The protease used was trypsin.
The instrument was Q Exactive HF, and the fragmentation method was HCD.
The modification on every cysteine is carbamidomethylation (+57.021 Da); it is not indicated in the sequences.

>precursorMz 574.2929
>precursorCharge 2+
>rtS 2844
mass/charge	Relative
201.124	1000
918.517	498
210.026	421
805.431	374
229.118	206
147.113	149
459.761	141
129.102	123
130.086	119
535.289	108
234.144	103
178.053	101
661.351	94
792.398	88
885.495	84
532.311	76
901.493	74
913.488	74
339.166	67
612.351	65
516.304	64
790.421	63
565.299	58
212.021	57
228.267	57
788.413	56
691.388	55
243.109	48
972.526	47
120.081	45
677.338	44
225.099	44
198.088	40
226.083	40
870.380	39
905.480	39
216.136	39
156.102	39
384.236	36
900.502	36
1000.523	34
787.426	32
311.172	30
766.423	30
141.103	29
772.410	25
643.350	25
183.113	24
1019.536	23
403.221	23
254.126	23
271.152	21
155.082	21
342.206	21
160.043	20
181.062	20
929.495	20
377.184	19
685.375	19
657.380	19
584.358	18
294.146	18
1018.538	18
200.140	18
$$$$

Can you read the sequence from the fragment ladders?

The precursor sits at m/z 574.2929 with charge 2+, so the neutral mass is 1146.571 Da.

y ladder as read from the C-terminus, with water plus a proton (19.018) as the base:
y1 147.113: +128.095 = K
y? 532.311: +385.198 = an unread stretch
y? 661.351: +129.040 = E
y? 792.398: +131.047 = M
y? 905.480: +113.082 = L/I
y? 1019.536: +114.056 = N
The whole peptide (MH+) lies 128.04 above the last y ion, matching Q

Result: QNLME<385.198>K, incomplete where a mass is shown. I and L are not distinguished.

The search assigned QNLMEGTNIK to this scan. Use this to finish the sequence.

GTNI accounts for the 385.198 gap (calc. 385.196).
The peptide's calculated mass is 1146.570 Da.

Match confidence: 0.99
Ion assignments: 129.102 y1-H2O | 130.086 y1-NH3 | 147.113 y1 | 225.099 b2-H2O | 226.083 b2-NH3 | 243.109 b2 | 339.166 b3-NH3 | 532.311 y5 | 643.350 y6-H2O | 661.351 y6 | 792.398 y7 | 870.380 b8-H2O | 905.480 y8 | 1019.536 y9